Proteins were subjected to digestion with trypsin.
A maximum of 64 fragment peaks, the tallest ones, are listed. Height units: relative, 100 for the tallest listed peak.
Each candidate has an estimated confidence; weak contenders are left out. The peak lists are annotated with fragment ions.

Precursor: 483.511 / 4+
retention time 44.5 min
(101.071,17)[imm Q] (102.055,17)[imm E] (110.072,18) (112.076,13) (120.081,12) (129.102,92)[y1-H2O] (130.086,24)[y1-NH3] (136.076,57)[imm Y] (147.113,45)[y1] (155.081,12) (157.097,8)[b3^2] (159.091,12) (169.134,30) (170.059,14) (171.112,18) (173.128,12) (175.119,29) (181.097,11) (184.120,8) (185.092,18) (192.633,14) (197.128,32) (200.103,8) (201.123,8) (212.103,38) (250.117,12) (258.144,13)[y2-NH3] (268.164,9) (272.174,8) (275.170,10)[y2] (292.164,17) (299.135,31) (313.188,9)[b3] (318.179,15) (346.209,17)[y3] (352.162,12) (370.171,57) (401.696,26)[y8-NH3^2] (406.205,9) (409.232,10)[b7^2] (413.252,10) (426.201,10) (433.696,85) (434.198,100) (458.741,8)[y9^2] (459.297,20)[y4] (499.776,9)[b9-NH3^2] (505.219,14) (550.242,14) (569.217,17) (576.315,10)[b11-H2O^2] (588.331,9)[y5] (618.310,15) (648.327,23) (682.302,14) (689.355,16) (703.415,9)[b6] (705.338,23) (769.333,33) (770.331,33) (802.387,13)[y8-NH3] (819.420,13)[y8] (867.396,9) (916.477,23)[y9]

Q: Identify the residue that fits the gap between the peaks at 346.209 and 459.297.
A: It works out to 113.088, which fits leucine or isoleucine (L/I) (residue mass 113.084).

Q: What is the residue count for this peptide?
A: 18 residues.

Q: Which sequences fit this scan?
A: KSPVYKNPTPGSSELAQK
P(correct): 99%
Other possibilities: none found

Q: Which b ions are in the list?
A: b3, b6 and b7.